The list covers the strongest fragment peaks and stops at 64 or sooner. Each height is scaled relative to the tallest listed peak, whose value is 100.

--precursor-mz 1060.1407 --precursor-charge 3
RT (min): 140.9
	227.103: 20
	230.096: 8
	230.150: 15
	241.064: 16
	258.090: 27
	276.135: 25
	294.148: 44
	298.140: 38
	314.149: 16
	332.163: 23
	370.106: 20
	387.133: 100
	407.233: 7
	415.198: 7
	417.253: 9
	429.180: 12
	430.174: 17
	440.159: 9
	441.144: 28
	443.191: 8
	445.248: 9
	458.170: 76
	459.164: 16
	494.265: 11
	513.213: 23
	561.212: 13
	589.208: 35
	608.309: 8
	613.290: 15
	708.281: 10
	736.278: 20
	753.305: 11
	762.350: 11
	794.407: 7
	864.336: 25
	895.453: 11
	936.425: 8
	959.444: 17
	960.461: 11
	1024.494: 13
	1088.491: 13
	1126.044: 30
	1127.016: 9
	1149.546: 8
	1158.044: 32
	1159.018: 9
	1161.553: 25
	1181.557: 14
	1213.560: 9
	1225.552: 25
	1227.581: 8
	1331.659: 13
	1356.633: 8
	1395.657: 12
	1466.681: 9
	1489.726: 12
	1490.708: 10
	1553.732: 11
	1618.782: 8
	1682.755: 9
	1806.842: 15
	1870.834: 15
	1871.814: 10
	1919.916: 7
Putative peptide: C(cam)PEAMFQPSFLGMESAGIHETSYNSIM(ox)K
Match confidence: very strong, 99%
Calculated mass: 3177.3916 Da | Share of listed intensity explained: 75% | Backbone bonds with an ion: 18 of 27 | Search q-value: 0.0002 | Protein: Actin-1 (act-1, P0DM41) | Location: 258-285 | Protein's organism: Caenorhabditis elegans | Neutral mass: 3177.400 Da | Stretches of unproven order: C1-P2, P8-L11, G12-M13, G17-I18, T21-Y23, M27-K28
Interpreted peaks:
	227.103: 20 "int(PE)"
	230.096: 8 "a2"
	230.150: 15 "y2-CH4SO"
	241.064: 16 "?"
	258.090: 27 "b2"
	276.135: 25 "y2-H2O"
	294.148: 44 "y2"
	298.140: 38 "int(PEA)"
	314.149: 16 "int(PSF-H2O)"
	332.163: 23 "int(PSF)"
	370.106: 20 "?"
	387.133: 100 "b3"
	407.233: 7 "y3"
	415.198: 7 "?"
	417.253: 9 "?"
	429.180: 12 "int(PEAM)"
	430.174: 17 "a4"
	440.159: 9 "b4-H2O"
	441.144: 28 "?"
	443.191: 8 "?"
	445.248: 9 "?"
	458.170: 76 "b4"
	459.164: 16 "?"
	494.265: 11 "y4"
	513.213: 23 "?"
	561.212: 13 "a5"
	589.208: 35 "b5"
	608.309: 8 "y5"
	613.290: 15 "?"
	708.281: 10 "a6"
	736.278: 20 "b6"
	753.305: 11 "?"
	762.350: 11 "?"
	794.407: 7 "y7-CH4SO"
	864.336: 25 "b7"
	895.453: 11 "y8-CH4SO"
	936.425: 8 "?"
	959.444: 17 "y8"
	960.461: 11 "?"
	1024.494: 13 "y9-CH4SO"
	1088.491: 13 "y9"
	1126.044: 30 "y21-CH4SO^2"
	1127.016: 9 "?"
	1149.546: 8 "?"
	1158.044: 32 "y21^2"
	1159.018: 9 "?"
	1161.553: 25 "y10-CH4SO"
	1181.557: 14 "?"
	1213.560: 9 "y22-NH3^2"
	1225.552: 25 "y10"
	1227.581: 8 "?"
	1331.659: 13 "y12-CH4SO"
	1356.633: 8 "?"
	1395.657: 12 "y12"
	1466.681: 9 "y13"
	1489.726: 12 "y14-CH4SO"
	1490.708: 10 "?"
	1553.732: 11 "y14"
	1618.782: 8 "?"
	1682.755: 9 "y15"
	1806.842: 15 "y17-CH4SO"
	1870.834: 15 "y17"
	1871.814: 10 "?"
	1919.916: 7 "y18-CH4SO"

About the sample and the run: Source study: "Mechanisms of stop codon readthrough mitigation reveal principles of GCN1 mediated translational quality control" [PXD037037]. The study covers Caenorhabditis elegans and Homo sapiens. Digestion was done with trypsin. Acquisition details: instrument Q Exactive HF, fragmentation HCD.